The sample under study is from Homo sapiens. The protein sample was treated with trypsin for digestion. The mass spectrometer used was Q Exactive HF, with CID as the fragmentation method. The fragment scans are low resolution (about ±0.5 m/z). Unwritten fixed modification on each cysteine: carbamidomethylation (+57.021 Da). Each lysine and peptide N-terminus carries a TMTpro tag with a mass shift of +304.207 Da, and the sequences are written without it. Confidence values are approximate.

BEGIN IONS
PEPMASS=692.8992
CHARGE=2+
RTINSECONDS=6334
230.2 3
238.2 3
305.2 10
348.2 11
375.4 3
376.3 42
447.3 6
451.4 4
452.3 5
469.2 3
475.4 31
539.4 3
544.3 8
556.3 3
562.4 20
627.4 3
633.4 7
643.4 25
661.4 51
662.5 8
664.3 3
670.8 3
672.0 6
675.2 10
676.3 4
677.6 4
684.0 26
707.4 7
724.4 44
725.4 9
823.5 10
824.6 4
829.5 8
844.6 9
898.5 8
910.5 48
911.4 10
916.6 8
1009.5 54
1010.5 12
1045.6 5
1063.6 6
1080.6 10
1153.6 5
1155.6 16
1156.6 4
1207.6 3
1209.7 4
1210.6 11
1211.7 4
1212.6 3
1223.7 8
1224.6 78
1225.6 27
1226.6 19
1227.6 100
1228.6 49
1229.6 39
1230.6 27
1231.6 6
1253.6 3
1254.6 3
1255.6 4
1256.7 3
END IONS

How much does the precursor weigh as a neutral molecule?
It is 1383.784 Da, since (m/z − 1.00728) × 2 gives that value.

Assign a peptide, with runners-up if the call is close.
1) AVSVPASFFR: confident

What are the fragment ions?
305.2 y2-NH3 or y5-H2O^2+, 348.2 a1, 376.3 b1, 447.3 a2, 452.3 y3-NH3, 469.2 y3, 475.4 b2, 539.4 y4-NH3, 544.3 b3-H2O, 556.3 y4, 562.4 b3, 627.4 y5, 633.4 a4, 643.4 b4-H2O, 661.4 b4, 662.5 b4 isotope, 684.0 parent-H2O^2+, 707.4 y6-NH3, 724.4 y6, 725.4 y6 isotope, 823.5 y7, 824.6 y7 isotope, 829.5 b6, 898.5 b7-H2O, 910.5 y8, 911.4 y8 isotope, 916.6 b7, 1009.5 y9, 1010.5 y9 isotope, 1045.6 b8-H2O, 1063.6 b8, 1210.6 b9, 1211.7 b9 isotope

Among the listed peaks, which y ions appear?
y3, y4, y5, y6, y7, y8 and y9.

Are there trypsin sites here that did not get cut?
No site was missed.

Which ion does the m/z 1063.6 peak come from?
The identity of the m/z 1063.6 peak is b8: the first 8 residues (AVSVPASF), charge 1+.